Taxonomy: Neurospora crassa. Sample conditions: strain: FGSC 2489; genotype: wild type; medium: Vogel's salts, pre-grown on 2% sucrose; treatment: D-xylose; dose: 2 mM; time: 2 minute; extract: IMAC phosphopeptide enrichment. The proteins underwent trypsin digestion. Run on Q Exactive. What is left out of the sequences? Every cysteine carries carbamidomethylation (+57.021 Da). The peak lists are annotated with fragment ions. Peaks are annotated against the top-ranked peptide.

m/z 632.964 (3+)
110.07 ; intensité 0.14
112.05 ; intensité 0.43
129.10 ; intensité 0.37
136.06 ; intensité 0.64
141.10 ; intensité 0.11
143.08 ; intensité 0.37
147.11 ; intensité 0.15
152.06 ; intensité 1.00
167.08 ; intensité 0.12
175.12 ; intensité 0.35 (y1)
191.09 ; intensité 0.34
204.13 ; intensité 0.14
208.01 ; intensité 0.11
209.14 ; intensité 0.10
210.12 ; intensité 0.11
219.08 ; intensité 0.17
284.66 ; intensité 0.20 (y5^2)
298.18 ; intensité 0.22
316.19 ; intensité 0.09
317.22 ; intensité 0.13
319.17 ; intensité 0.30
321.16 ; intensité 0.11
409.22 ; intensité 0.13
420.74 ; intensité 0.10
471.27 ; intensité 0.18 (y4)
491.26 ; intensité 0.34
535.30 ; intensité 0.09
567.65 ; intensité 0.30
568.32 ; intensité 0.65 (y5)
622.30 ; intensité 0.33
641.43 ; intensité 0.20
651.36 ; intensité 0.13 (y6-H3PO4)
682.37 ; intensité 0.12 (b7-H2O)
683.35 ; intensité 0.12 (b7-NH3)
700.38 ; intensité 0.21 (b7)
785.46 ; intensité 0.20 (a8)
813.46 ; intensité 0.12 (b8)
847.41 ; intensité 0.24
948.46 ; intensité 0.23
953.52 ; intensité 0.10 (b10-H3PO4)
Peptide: RLGQGTSIAS[Phospho]PT[Phospho]PPAQR
Assignment confidence: fairly high, 90%
Modifications: phosphorylation on S10 and phosphorylation on T12
Monoisotopic mass: 1895.8656 Da
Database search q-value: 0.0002
Source protein: Uncharacterized protein (NCU08709, Q1K8W1)
Location: 99-115